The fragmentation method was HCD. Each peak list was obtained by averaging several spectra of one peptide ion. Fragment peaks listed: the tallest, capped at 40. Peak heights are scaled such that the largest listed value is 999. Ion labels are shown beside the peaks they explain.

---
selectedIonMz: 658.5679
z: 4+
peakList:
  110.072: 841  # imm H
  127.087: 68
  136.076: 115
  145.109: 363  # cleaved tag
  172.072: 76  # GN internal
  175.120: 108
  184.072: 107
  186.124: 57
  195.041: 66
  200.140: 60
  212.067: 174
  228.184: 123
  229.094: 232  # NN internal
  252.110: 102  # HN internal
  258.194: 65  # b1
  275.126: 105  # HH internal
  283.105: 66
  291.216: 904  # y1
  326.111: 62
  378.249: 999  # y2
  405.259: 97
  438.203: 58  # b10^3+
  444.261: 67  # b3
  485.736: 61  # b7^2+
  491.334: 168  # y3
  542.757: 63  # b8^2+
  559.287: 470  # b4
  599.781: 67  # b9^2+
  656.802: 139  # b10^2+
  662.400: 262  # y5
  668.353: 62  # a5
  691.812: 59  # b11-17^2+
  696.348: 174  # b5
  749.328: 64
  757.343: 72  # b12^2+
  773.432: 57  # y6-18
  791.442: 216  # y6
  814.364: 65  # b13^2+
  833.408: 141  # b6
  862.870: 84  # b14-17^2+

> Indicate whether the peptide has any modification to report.
Yes. Modification entry: an iTRAQ 4-plex tag on the N-terminus and an iTRAQ 4-plex tag on K21.

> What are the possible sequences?
[iTRAQ4plex]-IGEDHHHNNNSNNNVEGNISK[iTRAQ4plex] (prob. 0.99)